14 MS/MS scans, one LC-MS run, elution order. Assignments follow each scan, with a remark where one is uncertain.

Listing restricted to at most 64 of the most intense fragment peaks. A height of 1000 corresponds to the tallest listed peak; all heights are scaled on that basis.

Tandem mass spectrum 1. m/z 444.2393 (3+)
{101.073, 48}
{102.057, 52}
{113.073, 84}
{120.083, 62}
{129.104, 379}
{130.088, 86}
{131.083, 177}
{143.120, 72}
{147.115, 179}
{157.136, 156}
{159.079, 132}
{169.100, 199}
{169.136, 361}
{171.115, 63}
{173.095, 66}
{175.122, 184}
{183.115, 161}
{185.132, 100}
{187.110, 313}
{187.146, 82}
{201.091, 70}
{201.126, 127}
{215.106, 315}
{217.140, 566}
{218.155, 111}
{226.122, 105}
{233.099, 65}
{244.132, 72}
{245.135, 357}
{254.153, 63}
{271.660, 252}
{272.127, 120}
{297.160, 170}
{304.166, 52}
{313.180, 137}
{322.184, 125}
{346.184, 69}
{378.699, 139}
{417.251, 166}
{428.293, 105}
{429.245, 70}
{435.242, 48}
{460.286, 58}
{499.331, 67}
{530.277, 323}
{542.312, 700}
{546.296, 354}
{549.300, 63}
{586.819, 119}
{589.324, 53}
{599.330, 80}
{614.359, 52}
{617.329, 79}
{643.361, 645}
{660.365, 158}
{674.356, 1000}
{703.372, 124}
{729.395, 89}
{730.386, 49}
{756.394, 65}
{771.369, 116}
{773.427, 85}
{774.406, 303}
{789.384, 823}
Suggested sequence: GTISDKDDAPLAK, probability 90%
Matched peaks:
ion	m/z
y1-H2O	129.104
y1-NH3	130.088
a2	131.083
y1	147.115
b2	159.079
y2-NH3	201.126
y2	218.155
b3-H2O	254.153
y4	428.293
y8++	429.245
y5	499.331
y10++	530.277
y11++	586.819
y6	614.359
y7	729.395
Apparently also in the isolation window: IMTPAQAR/2 at m/z 444.25, with y1 175.122, b2 245.135, b3 346.184, y5 542.312, y6 643.361, y7 774.406

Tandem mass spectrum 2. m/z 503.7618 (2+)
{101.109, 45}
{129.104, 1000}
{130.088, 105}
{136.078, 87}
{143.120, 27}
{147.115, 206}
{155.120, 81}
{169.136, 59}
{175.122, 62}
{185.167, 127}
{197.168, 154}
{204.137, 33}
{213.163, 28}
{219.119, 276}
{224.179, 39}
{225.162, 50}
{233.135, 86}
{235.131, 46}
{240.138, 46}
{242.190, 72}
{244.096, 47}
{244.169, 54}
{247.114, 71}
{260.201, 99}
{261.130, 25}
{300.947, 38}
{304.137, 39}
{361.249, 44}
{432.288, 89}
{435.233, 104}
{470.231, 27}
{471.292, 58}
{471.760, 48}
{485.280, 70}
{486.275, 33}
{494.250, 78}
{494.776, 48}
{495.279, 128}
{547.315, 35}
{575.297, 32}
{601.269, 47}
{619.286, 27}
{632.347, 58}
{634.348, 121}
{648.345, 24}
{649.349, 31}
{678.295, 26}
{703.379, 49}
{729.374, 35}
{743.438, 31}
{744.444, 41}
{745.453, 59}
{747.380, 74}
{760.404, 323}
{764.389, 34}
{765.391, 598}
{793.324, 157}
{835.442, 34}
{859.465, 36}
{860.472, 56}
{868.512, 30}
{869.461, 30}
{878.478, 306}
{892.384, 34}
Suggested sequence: M[+15.9949]VGAEGALSR, probability 99%
Matched peaks:
ion	m/z
y1	175.122
a2	219.119
b3-CH4SO	240.138
b2	247.114
b3	304.137
p-CH4SO++	471.760
y5-H2O	485.280
y5-NH3	486.275
y6	632.347
y7	703.379
y8	760.404
y9	859.465
Apparently also in the isolation window: KIMSDATLK/2 at m/z 503.79, with y1 147.115, b2 242.190, y2 260.201, y3 361.249, y4 432.288, y5 547.315, b5 575.297, y6 634.348, b7 747.380, y7 765.391, y8 878.478

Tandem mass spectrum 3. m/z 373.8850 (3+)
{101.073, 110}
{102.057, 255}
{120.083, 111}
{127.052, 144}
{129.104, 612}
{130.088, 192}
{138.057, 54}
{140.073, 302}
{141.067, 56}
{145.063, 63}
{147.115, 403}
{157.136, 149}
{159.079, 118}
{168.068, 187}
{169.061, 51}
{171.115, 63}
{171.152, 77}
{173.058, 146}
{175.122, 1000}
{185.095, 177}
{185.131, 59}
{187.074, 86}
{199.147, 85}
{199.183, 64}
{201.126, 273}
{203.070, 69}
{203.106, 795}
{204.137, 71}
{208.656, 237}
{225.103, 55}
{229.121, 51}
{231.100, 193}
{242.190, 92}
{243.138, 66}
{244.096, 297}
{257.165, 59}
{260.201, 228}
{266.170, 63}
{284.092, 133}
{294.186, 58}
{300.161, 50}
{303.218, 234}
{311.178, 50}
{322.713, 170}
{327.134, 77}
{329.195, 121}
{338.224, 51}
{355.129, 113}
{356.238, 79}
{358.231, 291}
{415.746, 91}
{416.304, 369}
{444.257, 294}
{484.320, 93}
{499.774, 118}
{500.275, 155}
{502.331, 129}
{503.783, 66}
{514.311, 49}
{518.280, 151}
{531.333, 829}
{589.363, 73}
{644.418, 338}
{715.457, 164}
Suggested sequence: LKSDSSELLK, probability 45%; alternatively LKSDSSEILK, probability 45%
Leucine and isoleucine cannot be told apart here.
Matched peaks, taking the likeliest candidate:
ion	m/z
Imm-E	102.057
y1-H2O	129.104
y1-NH3	130.088
y1	147.115
b2	242.190
y2	260.201
y4-H2O	484.320
y4	502.331
y9++	503.783
y5	589.363

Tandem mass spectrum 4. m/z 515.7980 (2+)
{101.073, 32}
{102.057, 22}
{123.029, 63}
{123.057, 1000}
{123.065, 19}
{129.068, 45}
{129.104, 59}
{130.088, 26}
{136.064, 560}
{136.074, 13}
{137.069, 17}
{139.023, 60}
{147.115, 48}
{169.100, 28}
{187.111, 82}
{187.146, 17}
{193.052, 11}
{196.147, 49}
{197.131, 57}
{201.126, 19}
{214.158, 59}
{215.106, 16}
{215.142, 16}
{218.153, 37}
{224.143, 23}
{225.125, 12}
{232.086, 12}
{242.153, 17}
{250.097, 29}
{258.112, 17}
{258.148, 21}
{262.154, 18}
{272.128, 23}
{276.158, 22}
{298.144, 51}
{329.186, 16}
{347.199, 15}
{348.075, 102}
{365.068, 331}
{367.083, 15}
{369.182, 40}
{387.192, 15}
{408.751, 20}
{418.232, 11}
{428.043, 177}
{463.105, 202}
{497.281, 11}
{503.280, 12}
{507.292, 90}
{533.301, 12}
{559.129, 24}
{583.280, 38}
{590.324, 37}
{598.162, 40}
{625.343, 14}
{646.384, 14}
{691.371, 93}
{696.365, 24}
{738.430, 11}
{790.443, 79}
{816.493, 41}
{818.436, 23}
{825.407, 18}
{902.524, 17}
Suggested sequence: DVGLIKEEK, probability 90%
Matched peaks:
ion	m/z
Imm-E	102.057
y1-H2O	129.104
y1-NH3	130.088
y1	147.115
a2	187.111
b2	215.106
y2-H2O	258.148
b3	272.128
y2	276.158
y3-H2O	387.192
y7++	408.751
y4	533.301
y5	646.384
y7	816.493

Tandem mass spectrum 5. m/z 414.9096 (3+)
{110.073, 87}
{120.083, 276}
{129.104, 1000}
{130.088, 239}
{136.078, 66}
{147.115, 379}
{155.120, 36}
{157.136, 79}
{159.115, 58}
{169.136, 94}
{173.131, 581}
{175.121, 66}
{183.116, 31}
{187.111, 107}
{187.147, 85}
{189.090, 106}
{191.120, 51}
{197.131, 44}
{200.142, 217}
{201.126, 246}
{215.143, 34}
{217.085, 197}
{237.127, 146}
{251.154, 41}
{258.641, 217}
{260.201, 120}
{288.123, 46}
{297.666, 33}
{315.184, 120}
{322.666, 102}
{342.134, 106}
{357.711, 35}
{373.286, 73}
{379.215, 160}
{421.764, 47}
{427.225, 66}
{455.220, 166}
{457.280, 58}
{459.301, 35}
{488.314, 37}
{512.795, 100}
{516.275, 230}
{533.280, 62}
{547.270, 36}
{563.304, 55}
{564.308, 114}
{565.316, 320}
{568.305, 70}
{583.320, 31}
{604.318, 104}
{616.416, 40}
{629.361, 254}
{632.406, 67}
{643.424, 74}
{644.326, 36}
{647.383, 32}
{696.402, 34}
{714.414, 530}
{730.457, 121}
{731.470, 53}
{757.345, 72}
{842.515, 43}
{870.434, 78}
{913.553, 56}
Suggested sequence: LSEAKPEDIIK, probability 99%
Matched peaks:
ion	m/z
y1-H2O	129.104
y1-NH3	130.088
y1	147.115
a2	173.131
b2-H2O	183.116
y3++	187.147
b2	201.126
y2	260.201
internal SEA	288.123
internal PED	342.134
y6++	357.711
y3	373.286
internal PEDI	455.220
y8++	457.280
y4	488.314
y9-H2O++	512.795
y10++	565.316
internal PEDII	568.305
y6-H2O	696.402
y6	714.414
y7	842.515
b8	870.434
y8	913.553

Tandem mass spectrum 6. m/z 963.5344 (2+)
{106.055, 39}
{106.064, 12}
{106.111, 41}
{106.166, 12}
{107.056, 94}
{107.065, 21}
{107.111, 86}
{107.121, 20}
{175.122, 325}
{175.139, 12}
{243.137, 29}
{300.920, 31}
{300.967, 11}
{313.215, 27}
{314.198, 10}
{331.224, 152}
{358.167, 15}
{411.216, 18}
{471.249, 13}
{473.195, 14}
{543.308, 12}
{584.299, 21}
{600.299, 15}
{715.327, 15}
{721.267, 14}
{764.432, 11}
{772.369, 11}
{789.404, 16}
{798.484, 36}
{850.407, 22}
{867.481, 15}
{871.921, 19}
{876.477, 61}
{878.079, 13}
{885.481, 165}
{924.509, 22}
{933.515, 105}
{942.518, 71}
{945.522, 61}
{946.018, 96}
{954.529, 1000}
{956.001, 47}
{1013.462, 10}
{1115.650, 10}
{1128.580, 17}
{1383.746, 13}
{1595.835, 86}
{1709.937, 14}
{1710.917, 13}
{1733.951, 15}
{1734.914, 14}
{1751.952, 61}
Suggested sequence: VGGANYQVPIEVRPDRR, probability 90%
Matched peaks:
ion	m/z
y1	175.122
internal IE	243.137
y2-H2O	313.215
y2-NH3	314.198
y2	331.224
y4	543.308
y12++	764.432
b8-NH3	772.369
b8	789.404
y6	798.484
b16-H2O++	867.481
b16++	876.477
y15++	885.481
p-H2O++	954.529
b11	1128.580
b13	1383.746
b15	1595.835
b16-H2O	1733.951
b16-NH3	1734.914
b16	1751.952

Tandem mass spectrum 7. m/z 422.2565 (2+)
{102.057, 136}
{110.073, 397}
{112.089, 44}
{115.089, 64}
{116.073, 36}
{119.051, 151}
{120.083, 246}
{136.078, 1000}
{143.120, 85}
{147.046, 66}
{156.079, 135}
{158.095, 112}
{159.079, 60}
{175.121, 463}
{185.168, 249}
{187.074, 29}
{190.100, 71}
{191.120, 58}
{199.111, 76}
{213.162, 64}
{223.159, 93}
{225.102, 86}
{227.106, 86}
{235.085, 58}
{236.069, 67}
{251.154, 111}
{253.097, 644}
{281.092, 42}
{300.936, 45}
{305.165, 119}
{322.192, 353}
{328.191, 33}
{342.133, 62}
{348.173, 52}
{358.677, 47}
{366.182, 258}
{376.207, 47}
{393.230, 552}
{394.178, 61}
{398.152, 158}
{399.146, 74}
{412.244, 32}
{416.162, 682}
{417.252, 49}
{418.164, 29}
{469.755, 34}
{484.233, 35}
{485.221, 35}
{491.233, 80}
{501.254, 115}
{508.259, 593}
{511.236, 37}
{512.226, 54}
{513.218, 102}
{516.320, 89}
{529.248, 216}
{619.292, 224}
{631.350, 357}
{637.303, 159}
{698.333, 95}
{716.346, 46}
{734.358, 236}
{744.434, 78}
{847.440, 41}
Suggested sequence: VLDVIER, probability 90%
Matched peaks:
ion	m/z
Imm-E	102.057
Imm-R-NH3	112.089
y1-NH3	158.095
y1	175.121
a2	185.168
b2	213.162
b3	328.191
y3	417.252
y4	516.320
y5	631.350
y6	744.434
Apparently also in the isolation window: YDHLPEDAFR/3 at m/z 421.54, with y2 322.192, y3 393.230, b3 416.162, y4 508.259, b4 529.248, y5 637.303, y6 734.358, y7 847.440

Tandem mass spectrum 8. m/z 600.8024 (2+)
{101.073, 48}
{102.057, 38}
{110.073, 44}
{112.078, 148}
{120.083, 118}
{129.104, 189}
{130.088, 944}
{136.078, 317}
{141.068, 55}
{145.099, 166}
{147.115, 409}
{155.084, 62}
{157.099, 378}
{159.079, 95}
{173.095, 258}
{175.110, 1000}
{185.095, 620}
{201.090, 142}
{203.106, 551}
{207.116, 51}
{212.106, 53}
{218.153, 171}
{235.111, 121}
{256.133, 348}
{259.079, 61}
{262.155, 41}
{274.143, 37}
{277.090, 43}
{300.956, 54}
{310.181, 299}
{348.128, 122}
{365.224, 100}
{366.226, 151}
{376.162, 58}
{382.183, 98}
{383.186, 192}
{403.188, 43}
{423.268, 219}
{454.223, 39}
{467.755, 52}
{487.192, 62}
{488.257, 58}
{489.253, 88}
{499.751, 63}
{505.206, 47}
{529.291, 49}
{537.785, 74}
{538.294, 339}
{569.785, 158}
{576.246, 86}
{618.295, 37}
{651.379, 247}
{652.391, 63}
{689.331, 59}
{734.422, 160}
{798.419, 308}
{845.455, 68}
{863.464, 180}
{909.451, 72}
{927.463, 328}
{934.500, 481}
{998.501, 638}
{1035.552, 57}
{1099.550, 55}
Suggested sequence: TTAEM[+15.9949]IDLYK, probability 99%
Matched peaks:
ion	m/z
Imm-E	102.057
y1-H2O	129.104
y1-NH3	130.088
Imm-Y	136.078
internal TA-CO	145.099
y1	147.115
internal TA-H2O	155.084
internal TA	173.095
a2	175.110
b2-H2O	185.095
internal AE	201.090
b2	203.106
b3-H2O	256.133
internal EM[+15.9949]-H2O	259.079
b3	274.143
internal EM[+15.9949]	277.090
y2	310.181
internal AEM[+15.9949]	348.128
internal M[+15.9949]ID	376.162
b4	403.188
y3	423.268
y8-CH4SO++	467.755
y8++	499.751
internal EM[+15.9949]ID	505.206
y4	538.294
y5	651.379
y6-CH4SO	734.422
y6	798.419
y7-CH4SO	863.464
y7-H2O	909.451
y7	927.463
y8-CH4SO	934.500
y8	998.501
y9-CH4SO	1035.552
y9	1099.550

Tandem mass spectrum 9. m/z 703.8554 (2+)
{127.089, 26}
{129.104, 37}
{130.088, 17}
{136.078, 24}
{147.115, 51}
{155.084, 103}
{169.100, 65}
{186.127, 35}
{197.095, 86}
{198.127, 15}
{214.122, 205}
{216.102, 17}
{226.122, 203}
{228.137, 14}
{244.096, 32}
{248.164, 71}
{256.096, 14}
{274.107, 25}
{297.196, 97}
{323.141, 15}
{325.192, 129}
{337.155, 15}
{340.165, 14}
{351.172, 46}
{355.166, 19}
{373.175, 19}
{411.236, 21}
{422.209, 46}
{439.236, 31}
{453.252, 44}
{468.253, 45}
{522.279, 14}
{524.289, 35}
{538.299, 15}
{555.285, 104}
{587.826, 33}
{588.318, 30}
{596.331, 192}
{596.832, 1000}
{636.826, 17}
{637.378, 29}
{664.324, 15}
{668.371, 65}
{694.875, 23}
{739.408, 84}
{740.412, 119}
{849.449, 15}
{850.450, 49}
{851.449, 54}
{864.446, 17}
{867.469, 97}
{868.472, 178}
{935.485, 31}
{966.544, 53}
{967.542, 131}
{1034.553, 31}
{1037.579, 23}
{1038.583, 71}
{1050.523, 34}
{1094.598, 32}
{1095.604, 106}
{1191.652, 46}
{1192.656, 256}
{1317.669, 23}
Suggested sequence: NEISNNLYHFR, probability 90%
Matched peaks:
ion	m/z
Imm-Y	136.078
a2	216.102
b2	244.096
y6	849.449
y8	1050.523

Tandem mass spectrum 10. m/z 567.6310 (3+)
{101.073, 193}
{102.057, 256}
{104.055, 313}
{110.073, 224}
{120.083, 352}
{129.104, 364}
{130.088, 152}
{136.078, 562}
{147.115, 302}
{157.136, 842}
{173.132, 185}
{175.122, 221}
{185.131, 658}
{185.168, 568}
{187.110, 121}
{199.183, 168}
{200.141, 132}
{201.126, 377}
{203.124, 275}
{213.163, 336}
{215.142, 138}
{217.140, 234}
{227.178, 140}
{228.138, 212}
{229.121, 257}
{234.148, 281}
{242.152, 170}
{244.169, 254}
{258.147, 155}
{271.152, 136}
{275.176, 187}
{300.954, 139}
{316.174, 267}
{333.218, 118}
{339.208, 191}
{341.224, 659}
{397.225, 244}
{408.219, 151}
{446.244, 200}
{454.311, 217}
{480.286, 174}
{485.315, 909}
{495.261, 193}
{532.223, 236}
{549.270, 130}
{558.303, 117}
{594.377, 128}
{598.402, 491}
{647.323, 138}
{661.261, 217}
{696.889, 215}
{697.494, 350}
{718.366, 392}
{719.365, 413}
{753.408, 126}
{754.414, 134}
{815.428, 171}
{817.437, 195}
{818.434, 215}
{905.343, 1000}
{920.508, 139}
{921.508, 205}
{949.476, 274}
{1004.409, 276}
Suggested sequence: REMDEEDVVLPLQK, probability 99%
Matched peaks:
ion	m/z
Imm-Q	101.073
Imm-E	102.057
Imm-M	104.055
y1-H2O	129.104
y1-NH3	130.088
y1	147.115
y2-NH3	258.147
y2	275.176
internal PLQ	339.208
y4	485.315
b4	532.223
y5	598.402
b5	661.261
b7	905.343
b8	1004.409
Apparently also in the isolation window: AIMVASYHQL/2 at m/z 566.80, with b2 185.131, b3 316.174, y3 397.225, y5 647.323, y6 718.366, y7 817.437

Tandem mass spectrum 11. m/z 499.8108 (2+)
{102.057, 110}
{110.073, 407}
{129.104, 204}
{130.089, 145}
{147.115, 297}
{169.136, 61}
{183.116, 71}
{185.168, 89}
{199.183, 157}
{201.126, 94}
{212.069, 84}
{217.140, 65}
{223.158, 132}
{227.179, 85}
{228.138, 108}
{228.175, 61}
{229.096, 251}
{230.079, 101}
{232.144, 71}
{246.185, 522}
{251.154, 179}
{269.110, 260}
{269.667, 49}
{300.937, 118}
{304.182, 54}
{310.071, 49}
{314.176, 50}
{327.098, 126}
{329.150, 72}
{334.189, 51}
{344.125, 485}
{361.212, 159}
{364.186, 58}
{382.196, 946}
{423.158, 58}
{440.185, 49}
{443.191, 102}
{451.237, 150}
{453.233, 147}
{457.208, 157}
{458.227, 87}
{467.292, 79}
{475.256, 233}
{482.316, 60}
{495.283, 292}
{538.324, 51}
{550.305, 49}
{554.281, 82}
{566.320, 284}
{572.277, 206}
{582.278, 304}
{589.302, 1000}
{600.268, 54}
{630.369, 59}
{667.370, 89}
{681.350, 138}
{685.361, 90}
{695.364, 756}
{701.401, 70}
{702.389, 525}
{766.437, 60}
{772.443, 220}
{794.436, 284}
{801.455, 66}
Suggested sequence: ILAAGIIDGR, probability 90%
Matched peaks:
ion	m/z
a2	199.183
b2	227.179
y2	232.144
y6	630.369
y7	701.401
y8	772.443
Apparently also in the isolation window: IMHIAEVLNNDVK/3 at m/z 499.28, with y1 147.115, y2 246.185, y3 361.212, b3 382.196, y4 475.256, b4 495.283, b5 566.320, y5 589.302, b6 695.364, y6 702.389, b7 794.436, y7 801.455

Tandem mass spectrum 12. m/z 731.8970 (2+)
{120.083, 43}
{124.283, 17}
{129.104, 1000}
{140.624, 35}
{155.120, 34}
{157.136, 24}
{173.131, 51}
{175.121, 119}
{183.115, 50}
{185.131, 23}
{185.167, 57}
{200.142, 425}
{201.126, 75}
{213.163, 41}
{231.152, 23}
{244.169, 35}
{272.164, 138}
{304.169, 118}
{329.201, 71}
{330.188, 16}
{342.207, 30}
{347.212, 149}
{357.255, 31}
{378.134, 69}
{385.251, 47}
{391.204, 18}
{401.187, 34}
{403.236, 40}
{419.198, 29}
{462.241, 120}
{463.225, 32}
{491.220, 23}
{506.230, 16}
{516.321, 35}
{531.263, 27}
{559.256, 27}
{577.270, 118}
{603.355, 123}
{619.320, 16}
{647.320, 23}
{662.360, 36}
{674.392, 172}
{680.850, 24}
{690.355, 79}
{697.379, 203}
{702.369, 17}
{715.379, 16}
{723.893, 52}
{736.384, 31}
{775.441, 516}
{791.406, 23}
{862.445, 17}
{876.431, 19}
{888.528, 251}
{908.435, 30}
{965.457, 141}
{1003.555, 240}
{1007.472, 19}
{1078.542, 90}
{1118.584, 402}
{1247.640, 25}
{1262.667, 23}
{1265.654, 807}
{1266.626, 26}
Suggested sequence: TVAILGGDGNNYIR, probability 90%
Matched peaks:
ion	m/z
a2	173.131
y1	175.121
b2-H2O	183.115
b2	201.126
a3	244.169
b3	272.164
a4	357.255
b4	385.251
y10-NH3++	531.263
y6	736.384
y8	908.435
y9	965.457
y10	1078.542
y12	1262.667

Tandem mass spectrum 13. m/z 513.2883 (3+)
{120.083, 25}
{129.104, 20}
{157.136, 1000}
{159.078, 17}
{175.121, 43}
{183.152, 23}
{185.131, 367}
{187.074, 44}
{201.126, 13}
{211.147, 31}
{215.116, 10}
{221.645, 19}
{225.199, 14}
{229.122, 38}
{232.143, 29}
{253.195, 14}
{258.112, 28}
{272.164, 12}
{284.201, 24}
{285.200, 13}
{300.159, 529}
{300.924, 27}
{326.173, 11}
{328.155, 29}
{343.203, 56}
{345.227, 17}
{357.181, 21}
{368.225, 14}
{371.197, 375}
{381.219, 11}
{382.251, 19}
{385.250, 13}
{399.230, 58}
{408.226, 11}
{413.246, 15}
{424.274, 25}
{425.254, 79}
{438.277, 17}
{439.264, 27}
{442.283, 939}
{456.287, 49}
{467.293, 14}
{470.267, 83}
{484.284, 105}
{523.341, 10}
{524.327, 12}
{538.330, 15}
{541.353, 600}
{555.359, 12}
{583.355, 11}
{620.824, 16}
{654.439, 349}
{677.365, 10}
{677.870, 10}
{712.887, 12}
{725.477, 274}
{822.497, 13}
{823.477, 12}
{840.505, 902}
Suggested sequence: IAIFDEDKVVFNK, probability 90%
Matched peaks:
ion	m/z
Imm-F	120.083
y1-H2O	129.104
a2	157.136
b2	185.131
internal DKV	343.203
y3	408.226
y7++	425.254
y10++	620.824
y11++	677.365
y11++ 13C	677.870
y12++	712.887
Apparently also in the isolation window: AIDALVPIGR/2 at m/z 512.82, with y1 175.121, y2 232.143, b3 300.159, y3 345.227, b4 371.197, y4 442.283, b5 484.284, y5 541.353, b6 583.355, y6 654.439, y7 725.477, y8 840.505

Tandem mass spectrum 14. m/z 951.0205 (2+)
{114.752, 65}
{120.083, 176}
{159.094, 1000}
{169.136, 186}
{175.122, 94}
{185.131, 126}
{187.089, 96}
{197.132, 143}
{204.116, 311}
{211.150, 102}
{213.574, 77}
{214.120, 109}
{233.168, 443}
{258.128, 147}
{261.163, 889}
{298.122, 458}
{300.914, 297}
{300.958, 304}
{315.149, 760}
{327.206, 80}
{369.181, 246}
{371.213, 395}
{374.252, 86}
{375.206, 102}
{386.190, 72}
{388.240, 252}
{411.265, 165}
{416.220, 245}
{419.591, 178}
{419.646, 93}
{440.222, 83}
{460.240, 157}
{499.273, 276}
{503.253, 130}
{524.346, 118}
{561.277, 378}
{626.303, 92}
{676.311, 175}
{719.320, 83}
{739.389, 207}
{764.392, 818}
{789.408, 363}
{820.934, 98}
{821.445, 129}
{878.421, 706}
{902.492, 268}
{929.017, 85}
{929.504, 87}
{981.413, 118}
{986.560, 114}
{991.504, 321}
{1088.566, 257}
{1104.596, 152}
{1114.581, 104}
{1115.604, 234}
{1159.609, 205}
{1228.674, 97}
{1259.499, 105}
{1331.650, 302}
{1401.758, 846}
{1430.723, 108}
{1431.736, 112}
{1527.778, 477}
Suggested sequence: FLLPVGDAWIIDTPGMR, probability 99%
Matched peaks:
ion	m/z
Imm-F	120.083
Imm-W	159.094
y1	175.122
a2	233.168
b2	261.163
internal PVGD	369.181
internal AWI	371.213
b3	374.252
y4	460.240
y5	561.277
internal PVGDAW	626.303
y6	676.311
y14++	764.392
y7	789.408
y15++	820.934
y8	902.492
y9	1088.566
y10	1159.609
y12	1331.650
y13	1430.723
y13 13C	1431.736
y14	1527.778

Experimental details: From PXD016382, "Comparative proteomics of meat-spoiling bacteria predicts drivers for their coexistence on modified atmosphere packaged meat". Sample conditions: material: bacterial cells; medium: meat simulation medium; time: exponential growth phase. Cleaved with trypsin. Instrument = Q Exactive HF-X; fragmentation = HCD.